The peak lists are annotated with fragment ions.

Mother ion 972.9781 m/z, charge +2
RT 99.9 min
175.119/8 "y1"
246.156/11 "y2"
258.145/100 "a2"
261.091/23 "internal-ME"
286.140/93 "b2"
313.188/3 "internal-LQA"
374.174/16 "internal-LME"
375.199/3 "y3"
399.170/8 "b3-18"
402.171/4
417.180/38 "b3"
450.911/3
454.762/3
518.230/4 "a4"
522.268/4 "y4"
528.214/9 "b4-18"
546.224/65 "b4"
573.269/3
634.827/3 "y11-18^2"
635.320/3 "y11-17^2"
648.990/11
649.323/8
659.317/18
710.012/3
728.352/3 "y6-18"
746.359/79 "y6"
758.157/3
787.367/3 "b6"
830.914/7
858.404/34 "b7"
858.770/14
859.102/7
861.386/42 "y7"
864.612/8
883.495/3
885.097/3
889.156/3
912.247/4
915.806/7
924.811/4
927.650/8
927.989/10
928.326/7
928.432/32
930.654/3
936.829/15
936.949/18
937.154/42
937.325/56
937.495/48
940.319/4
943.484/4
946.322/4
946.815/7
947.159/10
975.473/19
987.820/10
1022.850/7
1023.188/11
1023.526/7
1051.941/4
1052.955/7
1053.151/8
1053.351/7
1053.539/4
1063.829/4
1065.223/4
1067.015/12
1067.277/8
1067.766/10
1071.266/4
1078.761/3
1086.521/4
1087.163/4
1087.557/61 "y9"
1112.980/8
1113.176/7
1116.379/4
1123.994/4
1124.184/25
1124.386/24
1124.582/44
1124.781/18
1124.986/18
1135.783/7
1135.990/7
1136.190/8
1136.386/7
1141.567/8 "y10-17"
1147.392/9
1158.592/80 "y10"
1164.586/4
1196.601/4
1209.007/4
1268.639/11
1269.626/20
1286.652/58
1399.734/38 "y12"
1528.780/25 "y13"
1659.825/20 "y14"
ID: [Carbamidomethyl]-DLMELQALIDSHFEAR [55%]; else D[Carbamidomethyl]LMELQALIDSHFEAR [10%]
Neutral mass: 1943.942 Da

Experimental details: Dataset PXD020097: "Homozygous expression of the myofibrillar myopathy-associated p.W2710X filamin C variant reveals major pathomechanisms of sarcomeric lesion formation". The sample analysed here came from Mus musculus. The study examines homozygous knock-in mice carrying the myofibrillar myopathy-associated filamin C p.W2711X truncation to uncover mechanisms of sarcomeric lesion formation. Type I and type II fibers were laser-microdissected from soleus muscle of homozygous and wild-type mice and compared by label-free spectral-counting proteomics. Sample details: material: soleus muscle fiber sarcoplasm, laser-microdissected; extract: tryptic digest. Proteolysis was carried out with trypsin. The mass spectrometer was Q Exactive.